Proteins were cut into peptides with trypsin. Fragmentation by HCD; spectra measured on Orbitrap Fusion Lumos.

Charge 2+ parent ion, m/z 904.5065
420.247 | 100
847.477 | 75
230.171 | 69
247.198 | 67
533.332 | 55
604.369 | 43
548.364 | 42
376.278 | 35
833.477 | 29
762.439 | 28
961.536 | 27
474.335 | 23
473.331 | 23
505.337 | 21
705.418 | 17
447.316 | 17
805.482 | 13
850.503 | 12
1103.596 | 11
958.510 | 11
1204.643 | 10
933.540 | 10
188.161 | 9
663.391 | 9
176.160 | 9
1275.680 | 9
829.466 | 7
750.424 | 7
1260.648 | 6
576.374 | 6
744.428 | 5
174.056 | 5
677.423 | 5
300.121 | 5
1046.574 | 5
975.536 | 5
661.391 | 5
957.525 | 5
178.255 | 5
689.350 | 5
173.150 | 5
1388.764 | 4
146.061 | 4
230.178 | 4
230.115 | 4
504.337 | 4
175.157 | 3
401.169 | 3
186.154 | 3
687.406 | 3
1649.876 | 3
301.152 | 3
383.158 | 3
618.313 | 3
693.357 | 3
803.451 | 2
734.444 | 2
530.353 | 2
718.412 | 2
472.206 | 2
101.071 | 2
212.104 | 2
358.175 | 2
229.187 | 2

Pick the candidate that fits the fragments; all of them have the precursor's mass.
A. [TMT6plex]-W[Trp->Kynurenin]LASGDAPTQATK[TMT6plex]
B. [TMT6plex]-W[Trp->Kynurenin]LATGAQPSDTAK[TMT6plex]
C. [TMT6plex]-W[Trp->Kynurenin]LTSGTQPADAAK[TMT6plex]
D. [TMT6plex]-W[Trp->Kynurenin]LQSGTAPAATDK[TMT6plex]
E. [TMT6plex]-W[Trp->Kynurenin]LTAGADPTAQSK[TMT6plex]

B
How many b and y ions match? 9 for A, 20 for B, 6 for C, 7 for D and 11 for E.

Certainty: 90%
Labelled peaks:
imm(Q)	101.071
int ATG-H2O	212.104
int ATG	230.115
tag ion	230.171
int PSD	300.121
int ATGA	301.152
int TGAQ	358.175
y1	376.278
int PSDT	401.169
b1	420.247
y2	447.316
int PSDTA	472.206
a2	505.337
y3-H2O	530.353
b2	533.332
y3	548.364
a3	576.374
b3	604.369
y4	663.391
a4	677.423
b4-H2O	687.406
b4	705.418
a5	734.444
b5-H2O	744.428
y5	750.424
b5	762.439
a6	805.482
y6-H2O	829.466
b6	833.477
y6	847.477
a7	933.540
y7-H2O	957.525
y7-NH3	958.510
b7	961.536
y7	975.536
y8	1046.574
y9	1103.596
y10	1204.643
b10	1260.648
y11	1275.680
y12	1388.764